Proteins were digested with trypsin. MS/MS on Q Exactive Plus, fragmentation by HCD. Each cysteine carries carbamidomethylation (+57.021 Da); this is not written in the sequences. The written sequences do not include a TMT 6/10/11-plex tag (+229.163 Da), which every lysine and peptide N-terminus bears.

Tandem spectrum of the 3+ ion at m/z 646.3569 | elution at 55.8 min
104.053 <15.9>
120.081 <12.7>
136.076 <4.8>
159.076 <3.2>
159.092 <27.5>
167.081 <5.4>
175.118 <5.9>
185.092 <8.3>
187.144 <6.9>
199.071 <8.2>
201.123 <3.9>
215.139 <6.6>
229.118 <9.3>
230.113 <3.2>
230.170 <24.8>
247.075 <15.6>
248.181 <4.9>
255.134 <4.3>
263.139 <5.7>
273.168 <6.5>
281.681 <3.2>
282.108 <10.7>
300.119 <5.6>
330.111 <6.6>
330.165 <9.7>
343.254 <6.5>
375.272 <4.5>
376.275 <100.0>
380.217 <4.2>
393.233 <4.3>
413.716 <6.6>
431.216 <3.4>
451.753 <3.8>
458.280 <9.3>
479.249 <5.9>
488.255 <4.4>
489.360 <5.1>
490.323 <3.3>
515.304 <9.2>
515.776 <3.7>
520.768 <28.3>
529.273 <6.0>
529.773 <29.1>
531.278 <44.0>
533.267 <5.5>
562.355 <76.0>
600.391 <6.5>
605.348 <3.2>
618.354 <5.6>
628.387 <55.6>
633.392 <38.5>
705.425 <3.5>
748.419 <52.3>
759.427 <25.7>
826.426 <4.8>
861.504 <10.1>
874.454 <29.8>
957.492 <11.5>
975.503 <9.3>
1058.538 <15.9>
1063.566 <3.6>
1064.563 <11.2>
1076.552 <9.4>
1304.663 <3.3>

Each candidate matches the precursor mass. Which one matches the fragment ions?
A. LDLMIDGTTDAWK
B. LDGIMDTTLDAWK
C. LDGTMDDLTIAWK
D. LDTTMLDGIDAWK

Chosen: B (LDGIMDTTLDAWK). How many b and y ions does each candidate match? 8 for A, 15 for B, 8 for C and 10 for D.

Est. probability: 0.99
Fragment assignments:
- immonium M, 104.053
- immonium W, 159.092
- internal TL-CO, 187.144
- internal LD-CO, 201.123
- internal TL, 215.139
- internal LD, 229.118
- whole tag, 230.170
- internal MD, 247.075
- y2-NH3++, 273.168
- y2++, 281.681
- internal TLD, 330.165
- b1+, 343.254
- y1+, 376.275
- internal DTTL, 431.216
- b2+, 458.280
- b3+, 515.304
- y2+, 562.355
- a4+, 600.391
- b4+, 628.387
- y3+, 633.392
- y4+, 748.419
- b5+, 759.427
- y5+, 861.504
- b6+, 874.454
- b7-H2O+, 957.492
- b7+, 975.503
- b8-H2O+, 1058.538
- b8+, 1076.552
- b10+, 1304.663